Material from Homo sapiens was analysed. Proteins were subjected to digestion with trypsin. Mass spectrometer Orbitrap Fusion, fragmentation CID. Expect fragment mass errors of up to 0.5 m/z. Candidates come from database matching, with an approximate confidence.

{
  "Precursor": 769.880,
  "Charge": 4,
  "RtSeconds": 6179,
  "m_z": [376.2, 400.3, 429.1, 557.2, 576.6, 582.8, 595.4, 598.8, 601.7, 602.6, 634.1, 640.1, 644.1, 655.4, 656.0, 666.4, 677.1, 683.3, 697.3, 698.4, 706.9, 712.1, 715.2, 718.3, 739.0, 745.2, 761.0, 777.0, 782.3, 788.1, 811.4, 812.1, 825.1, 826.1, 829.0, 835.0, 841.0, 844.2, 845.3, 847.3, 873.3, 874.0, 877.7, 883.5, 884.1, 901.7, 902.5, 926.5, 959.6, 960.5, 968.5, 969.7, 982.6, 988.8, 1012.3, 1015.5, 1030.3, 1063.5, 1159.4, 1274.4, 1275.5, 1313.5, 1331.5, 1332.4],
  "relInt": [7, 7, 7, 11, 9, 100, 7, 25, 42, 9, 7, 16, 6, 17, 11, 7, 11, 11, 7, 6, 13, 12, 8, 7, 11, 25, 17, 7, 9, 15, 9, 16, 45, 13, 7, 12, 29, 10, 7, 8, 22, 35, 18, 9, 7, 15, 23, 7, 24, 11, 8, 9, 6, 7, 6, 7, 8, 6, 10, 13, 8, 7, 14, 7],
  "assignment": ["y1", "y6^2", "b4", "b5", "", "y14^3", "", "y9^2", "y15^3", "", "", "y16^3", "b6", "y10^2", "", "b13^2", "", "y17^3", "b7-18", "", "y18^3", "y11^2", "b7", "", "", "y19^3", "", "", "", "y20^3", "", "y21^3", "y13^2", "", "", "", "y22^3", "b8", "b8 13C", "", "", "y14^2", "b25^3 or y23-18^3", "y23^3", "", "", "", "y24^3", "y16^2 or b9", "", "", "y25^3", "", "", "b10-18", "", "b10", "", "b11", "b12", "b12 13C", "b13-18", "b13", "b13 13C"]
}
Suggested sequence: IGEEQSAEDAEDGPPELLFIHGGHTAK(tmt) (0.99)
Modified residues: a TMT 6/10/11-plex tag on K27 | Chemical formula: C131[13C]4H207N34[15N]O47 | Intensity explained: 69% | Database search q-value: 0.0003 | From protein: Histone-binding protein RBBP7 (RBBP7, Q16576) | Residues: 349-375 | Measured neutral mass: 3075.491 Da | Residues whose order the peaks leave open: I1-G2, P15-E16, F19-H21, G22-A26